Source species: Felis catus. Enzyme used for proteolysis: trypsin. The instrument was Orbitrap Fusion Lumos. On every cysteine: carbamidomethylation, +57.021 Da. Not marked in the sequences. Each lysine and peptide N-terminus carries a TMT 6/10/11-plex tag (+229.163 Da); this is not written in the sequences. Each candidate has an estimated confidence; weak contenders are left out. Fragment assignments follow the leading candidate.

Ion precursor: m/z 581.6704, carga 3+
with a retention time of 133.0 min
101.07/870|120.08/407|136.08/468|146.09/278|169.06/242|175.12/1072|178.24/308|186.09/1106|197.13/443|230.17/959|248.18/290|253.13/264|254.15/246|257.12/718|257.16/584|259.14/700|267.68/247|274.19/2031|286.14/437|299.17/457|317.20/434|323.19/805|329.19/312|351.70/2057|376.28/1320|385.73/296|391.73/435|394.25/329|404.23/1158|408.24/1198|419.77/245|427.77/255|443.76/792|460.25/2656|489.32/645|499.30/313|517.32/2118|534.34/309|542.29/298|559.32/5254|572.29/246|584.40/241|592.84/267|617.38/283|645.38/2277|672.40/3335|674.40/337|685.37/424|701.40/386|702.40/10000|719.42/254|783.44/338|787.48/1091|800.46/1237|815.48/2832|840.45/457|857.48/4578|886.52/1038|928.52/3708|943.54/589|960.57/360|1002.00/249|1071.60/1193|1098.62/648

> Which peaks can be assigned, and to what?
101.07 = Q immonium, 175.12 = y1, 186.09 = int. QG, 230.17 = cleaved tag, 257.12 = int. AGQ, 257.16 = y2-17, 274.19 = y2, 286.14 = int. VGE, 299.17 = int. LQG, 317.20 = b1, 391.73 = y7-18(2+), 404.23 = b2, 460.25 = y4, 489.32 = a3, 499.30 = b3-18, 517.32 = b3, 542.29 = y5-17, 559.32 = y5, 617.38 = a4, 645.38 = b4, 672.40 = y6, 674.40 = a5, 685.37 = b5-17, 702.40 = b5, 783.44 = y7-17, 787.48 = a6, 800.46 = y7, 815.48 = b6, 840.45 = y8-17, 857.48 = y8, 886.52 = b7, 928.52 = y9, 943.54 = b8, 1071.60 = b9, 1098.62 = y11

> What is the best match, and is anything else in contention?
SSLQGLAGQIVGEVR
Probability correct: 99%
Also possible: n/a

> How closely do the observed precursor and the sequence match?
Using the theoretical m/z of 581.6703, one obtains an error of +0.2 ppm.

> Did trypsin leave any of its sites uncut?
None were missed.